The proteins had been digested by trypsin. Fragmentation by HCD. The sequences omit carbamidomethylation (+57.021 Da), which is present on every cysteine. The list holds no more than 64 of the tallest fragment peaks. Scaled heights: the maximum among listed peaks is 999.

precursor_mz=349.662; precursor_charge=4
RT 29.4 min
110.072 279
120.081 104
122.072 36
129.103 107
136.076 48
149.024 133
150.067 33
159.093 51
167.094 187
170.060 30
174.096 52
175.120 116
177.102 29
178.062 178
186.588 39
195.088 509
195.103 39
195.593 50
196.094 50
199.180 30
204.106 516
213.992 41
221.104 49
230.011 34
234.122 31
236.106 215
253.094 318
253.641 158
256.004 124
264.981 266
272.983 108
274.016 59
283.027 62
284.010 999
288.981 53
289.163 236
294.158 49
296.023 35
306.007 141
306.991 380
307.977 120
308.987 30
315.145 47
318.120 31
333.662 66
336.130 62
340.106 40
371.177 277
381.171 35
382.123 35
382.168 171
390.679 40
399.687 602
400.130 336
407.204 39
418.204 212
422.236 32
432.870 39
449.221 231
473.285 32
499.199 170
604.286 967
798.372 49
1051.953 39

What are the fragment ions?
604.286: y4; 399.687: y6++; 195.088: internal GH; 400.130: b3; 253.094: b2; 110.072: imm(H); 371.177: y5++; 289.163: y2; 449.221: y7++; 418.204: y3; 167.094: internal GH-CO; 499.199: b4; 175.120: y1; 333.662: prec-CH4SO++++; 336.130: b3-CH4SO; 159.093: imm(W); 196.094: internal GH isotope; 798.372: y6; 294.158: internal VGH; 390.679: y6-H2O++; 381.171: internal GHW; 382.123: b3-H2O

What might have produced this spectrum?
1. DHM(ox)VVGHWENR, probability 99%

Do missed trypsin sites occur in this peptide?
Missed cleavages: none.

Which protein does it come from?
Unhealthy ribosome biogenesis protein 2 homolog (URB2, Q14146), residues 845 to 855.

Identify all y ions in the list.
y1, y2, y3, y4, y5, y6 and y7.